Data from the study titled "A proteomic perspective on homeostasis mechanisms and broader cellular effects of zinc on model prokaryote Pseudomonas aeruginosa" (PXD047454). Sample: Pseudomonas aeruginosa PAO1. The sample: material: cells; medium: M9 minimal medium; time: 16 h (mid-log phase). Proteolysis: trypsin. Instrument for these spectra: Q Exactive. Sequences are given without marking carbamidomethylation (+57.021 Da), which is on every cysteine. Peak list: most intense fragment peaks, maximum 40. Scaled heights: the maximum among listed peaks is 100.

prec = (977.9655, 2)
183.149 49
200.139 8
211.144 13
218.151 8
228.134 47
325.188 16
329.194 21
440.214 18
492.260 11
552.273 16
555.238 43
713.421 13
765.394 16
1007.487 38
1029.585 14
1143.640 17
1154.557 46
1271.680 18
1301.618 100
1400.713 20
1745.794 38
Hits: {"PLNDDVFFNQSSVYGPR": "99%"}
Mods: none
Monoisotopic mass: 1953.9221 Da
Error: -2.9 ppm
Bond coverage: 10 of 16
Species: Pseudomonas aeruginosa
Precursor neutral mass: 1953.916 Da
Order taken from the database: P1-L2, N9-Q10, S11-V13, G15-R17
Ion assignments: a2 (183.149), internal LN-CO (200.139), b2 (211.144), internal LN (228.134), b3 (325.188), y3 (329.194), b4 (440.214), y4 (492.260), b5 (555.238), y7 (765.394), y9 (1007.487), y10 (1154.557), y11 (1301.618), y12 (1400.713)